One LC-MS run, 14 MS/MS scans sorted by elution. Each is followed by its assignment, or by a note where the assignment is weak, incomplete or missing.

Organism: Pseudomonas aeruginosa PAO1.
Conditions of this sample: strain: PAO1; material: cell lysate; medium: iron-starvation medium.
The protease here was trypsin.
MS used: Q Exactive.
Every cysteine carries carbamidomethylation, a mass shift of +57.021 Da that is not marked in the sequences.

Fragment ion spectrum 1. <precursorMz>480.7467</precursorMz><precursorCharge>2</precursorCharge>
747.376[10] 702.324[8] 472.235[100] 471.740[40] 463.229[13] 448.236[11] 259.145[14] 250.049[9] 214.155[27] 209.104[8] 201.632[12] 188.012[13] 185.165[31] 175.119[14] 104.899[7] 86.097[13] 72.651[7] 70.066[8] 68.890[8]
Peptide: no peptide assigned

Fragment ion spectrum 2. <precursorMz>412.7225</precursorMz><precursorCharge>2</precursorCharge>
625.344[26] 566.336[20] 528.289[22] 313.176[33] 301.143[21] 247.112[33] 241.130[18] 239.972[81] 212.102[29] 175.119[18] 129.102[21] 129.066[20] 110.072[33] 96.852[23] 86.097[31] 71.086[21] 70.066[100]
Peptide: GAAPNPAAR
Match probability: 85%
Peak labels: imm(P) (70.07); b2+ (129.07); y1+ (175.12); y6++ (313.18); y5+ (528.29); y6+ (625.34)

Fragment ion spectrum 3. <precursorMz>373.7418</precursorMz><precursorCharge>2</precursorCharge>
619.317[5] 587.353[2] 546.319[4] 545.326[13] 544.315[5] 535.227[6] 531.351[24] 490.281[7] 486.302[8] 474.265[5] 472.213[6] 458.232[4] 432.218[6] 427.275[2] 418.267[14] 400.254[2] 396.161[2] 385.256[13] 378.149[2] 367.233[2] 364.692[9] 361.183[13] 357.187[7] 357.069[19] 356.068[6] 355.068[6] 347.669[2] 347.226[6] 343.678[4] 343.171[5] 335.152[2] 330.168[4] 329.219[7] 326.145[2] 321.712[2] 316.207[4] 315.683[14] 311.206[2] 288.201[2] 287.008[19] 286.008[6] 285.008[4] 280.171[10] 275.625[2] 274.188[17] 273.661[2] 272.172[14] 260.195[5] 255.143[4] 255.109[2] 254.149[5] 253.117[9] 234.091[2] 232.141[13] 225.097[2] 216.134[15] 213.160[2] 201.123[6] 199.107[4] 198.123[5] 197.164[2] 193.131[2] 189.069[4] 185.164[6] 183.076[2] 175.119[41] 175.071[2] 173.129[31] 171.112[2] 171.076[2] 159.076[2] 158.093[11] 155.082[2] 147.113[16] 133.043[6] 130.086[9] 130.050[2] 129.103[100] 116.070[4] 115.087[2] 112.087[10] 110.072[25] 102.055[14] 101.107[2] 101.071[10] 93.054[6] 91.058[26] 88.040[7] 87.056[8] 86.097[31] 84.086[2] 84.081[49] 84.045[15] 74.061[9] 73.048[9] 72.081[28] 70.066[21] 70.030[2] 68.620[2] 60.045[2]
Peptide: SKIASIK
Match probability: 75%
Peak labels: a1+ (60.05); imm(K-NH3) (84.08); imm(L/I) (86.10); imm(K) (101.11); y1-H2O+ (129.10); y1-NH3+ (130.09); y1+ (147.11); b2-H2O+ (198.12); b2-NH3+ (199.11); y4-NH3++ (201.12); b2+ (216.13); y2+ (260.20); b3-H2O+ (311.21); y6-NH3++ (321.71); b3+ (329.22); y3+ (347.23); b4+ (400.25); y4+ (418.27); y5+ (531.35)

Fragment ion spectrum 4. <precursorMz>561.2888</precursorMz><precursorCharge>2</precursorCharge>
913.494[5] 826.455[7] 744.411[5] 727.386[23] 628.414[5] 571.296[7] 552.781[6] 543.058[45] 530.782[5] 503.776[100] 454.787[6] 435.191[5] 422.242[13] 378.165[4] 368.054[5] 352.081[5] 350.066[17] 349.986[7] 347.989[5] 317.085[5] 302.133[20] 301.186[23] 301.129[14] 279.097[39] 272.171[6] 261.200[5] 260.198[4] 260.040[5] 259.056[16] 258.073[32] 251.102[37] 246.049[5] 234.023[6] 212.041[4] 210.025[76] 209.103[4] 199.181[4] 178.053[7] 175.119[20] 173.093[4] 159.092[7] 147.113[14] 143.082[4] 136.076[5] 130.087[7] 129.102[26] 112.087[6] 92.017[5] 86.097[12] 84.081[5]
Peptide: DYVGVEQRR
Match probability: 90%
Peak labels: imm(R-NH3) (112.09); imm(Y) (136.08); y1+ (175.12); a2+ (251.10); b2+ (279.10); b3+ (378.17); y7++ (422.24); b4+ (435.19); y8++ (503.78); prec-NH3++ (552.78); y4-NH3+ (571.30); y6-NH3+ (727.39); y6+ (744.41); y7-NH3+ (826.46)

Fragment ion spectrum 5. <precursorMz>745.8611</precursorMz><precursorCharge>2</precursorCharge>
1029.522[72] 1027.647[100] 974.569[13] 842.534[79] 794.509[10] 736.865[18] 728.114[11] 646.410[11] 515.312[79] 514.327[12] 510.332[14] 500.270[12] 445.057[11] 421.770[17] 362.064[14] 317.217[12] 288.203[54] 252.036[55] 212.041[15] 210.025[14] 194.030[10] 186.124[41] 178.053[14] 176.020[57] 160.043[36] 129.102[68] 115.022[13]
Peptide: TLADVIEGECDLR
Match probability: 40%
Peak labels: y2+ (288.20); b5+ (500.27); prec-H2O++ (736.87)

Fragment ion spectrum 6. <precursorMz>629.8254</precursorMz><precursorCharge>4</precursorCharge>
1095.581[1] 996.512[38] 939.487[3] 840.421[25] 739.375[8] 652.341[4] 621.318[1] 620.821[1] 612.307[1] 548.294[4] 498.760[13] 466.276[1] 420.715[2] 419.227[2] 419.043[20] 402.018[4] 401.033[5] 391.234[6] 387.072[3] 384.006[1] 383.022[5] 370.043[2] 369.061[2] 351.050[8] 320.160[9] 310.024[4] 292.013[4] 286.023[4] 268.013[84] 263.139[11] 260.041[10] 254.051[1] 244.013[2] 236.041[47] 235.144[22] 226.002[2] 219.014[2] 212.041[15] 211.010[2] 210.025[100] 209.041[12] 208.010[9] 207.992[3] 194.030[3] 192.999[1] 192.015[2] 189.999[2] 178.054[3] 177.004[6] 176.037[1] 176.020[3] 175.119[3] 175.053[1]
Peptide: unknown

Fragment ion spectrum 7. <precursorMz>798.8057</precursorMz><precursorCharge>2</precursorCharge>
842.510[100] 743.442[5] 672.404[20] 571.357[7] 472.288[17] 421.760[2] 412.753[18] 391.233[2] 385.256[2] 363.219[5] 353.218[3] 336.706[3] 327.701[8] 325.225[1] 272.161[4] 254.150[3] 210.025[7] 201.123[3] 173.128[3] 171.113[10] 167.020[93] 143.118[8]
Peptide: not identified

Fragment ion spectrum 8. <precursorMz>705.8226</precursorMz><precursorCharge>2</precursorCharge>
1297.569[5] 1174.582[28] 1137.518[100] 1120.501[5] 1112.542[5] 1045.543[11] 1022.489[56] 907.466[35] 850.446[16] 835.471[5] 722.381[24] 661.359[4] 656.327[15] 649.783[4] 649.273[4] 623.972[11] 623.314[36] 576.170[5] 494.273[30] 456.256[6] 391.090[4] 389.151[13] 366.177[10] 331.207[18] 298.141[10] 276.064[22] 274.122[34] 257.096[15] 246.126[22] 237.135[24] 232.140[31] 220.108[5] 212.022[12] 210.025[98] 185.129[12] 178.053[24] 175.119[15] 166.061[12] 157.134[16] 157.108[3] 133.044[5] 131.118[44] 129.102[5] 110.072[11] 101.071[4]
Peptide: no peptide assigned

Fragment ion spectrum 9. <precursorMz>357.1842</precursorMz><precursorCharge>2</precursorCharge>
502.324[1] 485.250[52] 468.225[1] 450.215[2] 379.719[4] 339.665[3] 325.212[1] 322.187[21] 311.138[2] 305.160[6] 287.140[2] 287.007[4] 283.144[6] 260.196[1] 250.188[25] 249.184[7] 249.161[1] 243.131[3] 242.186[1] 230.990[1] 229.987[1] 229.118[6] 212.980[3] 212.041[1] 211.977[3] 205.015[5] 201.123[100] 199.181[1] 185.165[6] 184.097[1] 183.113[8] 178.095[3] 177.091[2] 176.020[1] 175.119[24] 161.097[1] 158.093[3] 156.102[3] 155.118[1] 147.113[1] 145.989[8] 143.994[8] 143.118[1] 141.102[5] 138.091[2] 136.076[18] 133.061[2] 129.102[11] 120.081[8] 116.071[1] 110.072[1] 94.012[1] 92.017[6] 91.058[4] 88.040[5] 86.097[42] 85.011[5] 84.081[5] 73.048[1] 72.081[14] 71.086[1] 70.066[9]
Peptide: no confident match

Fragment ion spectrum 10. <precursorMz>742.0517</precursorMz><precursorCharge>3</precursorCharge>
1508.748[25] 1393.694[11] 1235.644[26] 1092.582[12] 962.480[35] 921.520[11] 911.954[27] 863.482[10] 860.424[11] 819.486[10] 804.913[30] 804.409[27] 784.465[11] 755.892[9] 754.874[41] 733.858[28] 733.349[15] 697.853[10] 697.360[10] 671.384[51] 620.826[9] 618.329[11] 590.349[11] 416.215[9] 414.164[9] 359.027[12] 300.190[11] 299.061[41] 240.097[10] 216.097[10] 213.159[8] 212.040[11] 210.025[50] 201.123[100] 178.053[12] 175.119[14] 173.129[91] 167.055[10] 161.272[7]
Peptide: no reliable match

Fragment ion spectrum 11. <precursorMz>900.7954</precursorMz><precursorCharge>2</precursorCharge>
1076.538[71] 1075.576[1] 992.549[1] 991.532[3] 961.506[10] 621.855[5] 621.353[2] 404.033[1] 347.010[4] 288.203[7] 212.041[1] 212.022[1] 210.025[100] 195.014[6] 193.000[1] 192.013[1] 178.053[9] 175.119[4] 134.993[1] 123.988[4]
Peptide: unidentified

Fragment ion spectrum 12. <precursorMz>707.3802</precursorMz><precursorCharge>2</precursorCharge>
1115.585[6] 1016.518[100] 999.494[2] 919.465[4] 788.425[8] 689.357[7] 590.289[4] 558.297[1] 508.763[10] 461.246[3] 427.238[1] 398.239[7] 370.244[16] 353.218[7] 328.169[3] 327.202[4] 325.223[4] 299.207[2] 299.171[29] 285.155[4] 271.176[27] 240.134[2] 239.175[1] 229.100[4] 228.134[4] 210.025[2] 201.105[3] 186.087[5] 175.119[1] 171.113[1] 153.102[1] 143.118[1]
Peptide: no confident match

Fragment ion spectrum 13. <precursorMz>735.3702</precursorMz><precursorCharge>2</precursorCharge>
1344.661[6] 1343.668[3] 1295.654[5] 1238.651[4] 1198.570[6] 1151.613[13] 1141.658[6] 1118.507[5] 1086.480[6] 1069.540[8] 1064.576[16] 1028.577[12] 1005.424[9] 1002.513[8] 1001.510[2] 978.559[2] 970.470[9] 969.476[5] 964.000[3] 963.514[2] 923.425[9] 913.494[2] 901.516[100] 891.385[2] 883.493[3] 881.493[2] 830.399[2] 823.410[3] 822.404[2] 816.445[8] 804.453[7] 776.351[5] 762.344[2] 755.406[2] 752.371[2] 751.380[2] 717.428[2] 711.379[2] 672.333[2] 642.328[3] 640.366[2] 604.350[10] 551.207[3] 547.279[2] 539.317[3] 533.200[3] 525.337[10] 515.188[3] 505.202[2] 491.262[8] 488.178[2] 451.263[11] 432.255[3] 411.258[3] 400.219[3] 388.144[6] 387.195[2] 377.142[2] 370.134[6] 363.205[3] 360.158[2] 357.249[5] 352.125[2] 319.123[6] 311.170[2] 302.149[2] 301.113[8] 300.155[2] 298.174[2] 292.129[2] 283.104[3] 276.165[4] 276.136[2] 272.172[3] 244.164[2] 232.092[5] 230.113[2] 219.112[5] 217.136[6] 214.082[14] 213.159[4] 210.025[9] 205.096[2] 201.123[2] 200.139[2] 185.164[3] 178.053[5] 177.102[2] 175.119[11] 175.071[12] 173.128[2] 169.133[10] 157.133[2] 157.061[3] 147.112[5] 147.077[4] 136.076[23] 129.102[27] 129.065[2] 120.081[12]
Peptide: unknown

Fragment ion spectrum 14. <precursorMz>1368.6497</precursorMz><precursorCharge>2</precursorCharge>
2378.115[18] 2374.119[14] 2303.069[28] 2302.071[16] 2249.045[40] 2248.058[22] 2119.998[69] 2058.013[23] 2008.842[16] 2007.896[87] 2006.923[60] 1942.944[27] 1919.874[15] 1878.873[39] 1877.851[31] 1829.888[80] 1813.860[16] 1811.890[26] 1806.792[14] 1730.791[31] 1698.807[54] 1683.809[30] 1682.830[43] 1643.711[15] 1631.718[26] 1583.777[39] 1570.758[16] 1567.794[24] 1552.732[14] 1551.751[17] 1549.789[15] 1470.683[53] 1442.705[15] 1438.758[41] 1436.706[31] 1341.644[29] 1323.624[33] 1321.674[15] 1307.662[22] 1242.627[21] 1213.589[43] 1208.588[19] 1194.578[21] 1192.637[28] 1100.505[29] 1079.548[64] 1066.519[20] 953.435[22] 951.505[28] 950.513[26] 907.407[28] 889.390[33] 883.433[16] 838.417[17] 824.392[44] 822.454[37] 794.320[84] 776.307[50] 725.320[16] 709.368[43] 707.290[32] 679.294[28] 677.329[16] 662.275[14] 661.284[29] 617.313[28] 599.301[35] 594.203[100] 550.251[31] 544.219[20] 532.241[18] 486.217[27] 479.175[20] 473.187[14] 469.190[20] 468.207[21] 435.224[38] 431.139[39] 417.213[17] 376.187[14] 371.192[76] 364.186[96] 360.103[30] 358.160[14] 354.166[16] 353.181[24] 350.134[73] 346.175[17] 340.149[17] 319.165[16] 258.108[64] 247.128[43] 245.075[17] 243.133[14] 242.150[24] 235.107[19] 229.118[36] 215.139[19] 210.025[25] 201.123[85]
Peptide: none found